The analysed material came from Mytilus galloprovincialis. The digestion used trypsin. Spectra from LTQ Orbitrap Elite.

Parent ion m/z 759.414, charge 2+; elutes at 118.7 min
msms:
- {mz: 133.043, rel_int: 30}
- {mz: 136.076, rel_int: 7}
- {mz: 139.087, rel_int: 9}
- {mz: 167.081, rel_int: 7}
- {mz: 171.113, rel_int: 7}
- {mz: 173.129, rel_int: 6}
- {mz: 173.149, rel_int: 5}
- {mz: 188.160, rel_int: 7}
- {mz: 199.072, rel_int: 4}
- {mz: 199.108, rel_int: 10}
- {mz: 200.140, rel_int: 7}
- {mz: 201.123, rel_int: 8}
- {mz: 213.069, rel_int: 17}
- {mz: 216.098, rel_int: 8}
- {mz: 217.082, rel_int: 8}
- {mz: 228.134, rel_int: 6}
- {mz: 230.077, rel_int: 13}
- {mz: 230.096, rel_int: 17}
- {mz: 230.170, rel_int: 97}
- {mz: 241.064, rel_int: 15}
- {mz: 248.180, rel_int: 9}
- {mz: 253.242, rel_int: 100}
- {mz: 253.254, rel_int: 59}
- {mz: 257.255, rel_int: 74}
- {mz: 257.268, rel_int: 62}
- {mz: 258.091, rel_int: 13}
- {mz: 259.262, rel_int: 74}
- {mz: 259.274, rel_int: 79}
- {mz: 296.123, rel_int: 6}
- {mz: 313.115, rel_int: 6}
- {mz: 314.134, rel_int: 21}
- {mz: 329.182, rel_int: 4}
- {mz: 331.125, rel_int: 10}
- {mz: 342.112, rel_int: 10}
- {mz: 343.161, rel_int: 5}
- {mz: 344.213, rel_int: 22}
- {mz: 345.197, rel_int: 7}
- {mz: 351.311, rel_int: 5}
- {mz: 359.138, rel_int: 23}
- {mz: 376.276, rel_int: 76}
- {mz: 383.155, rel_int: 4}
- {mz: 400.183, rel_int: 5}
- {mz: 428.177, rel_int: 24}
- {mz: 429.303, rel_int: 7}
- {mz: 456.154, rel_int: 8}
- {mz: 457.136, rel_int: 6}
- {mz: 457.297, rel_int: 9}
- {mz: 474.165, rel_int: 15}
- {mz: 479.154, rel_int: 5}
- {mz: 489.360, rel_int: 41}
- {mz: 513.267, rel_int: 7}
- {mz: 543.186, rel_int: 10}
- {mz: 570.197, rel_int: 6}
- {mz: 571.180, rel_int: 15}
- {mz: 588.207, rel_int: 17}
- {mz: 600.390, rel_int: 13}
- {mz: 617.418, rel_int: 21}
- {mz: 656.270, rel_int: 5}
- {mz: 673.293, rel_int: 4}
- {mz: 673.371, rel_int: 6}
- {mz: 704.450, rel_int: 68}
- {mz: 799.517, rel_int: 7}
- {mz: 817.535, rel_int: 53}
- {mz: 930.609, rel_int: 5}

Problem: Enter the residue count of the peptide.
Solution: 11 amino acid residues.

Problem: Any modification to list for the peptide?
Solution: Yes, the peptide bears carbamidomethylation on C1 and a TMT 6/10/11-plex tag on K11.

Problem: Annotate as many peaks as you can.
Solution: 133.04 = a1 | 230.10 = a2 | 230.17 = intact tag | 258.09 = b2 | 296.12 = internal PTD-H2O | 313.12 = internal TDN-H2O | 314.13 = internal PTD | 329.18 = internal LSQ | 331.13 = internal TDN | 343.16 = internal DNI | 359.14 = b3 | 376.28 = y1 | 428.18 = internal PTDN | 456.15 = b4-H2O | 457.30 = y6-NH3^2+ | 474.17 = b4 | 489.36 = y2 | 570.20 = b5-H2O | 571.18 = b5-NH3 | 588.21 = b5 | 600.39 = y3-NH3 | 617.42 = y3 | 704.45 = y4 | 799.52 = y5-H2O | 817.54 = y5

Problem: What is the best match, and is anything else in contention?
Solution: C(+57.02)PTDNILSQIK(+229.16)
Confidence: 99%

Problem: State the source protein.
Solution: Vitellogenin domain-containing protein (MGAL_10B068583, A0A8B6DJL7), residues 438 to 448.

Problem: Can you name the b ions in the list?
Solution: b2, b3, b4 and b5.